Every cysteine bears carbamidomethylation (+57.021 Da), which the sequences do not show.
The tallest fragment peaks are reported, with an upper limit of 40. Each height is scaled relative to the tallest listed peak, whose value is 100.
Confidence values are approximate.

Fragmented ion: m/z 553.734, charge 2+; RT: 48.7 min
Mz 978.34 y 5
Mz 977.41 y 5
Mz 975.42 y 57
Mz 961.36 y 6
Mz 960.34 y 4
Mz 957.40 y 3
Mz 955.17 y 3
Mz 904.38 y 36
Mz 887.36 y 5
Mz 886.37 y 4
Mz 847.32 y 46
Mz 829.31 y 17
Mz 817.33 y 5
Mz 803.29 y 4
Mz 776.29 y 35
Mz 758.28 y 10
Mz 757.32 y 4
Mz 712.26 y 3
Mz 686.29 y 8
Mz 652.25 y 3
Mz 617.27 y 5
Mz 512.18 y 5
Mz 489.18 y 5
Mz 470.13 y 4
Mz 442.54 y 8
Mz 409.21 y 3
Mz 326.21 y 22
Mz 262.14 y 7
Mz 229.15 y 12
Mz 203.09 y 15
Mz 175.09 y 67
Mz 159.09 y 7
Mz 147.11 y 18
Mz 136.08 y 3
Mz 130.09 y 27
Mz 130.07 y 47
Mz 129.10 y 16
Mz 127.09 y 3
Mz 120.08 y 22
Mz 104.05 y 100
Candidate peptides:
1) MAGTEWFDK plus a sodium ion in place of a proton (+21.982 Da), site not determined: 0.90
Source protein: Multiple sugar transport system substrate-binding protein (HMPREF9195_01391, A0AA87NRL8)
Precursor neutral mass: 1105.453 Da
Assigned peaks: 120.08 immonium F, 129.10 y1-H2O, 130.09 y1-NH3, 147.11 y1, 159.09 immonium W, 175.09 a2, 203.09 b2, 262.14 y2, 409.21 y3, 512.18 b5, 886.37 y7-H2O, 887.36 y7-NH3, 904.38 y7, 975.42 y8

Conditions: The sample: material: cell pellet. Cleaved with trypsin. MS used: Q Exactive.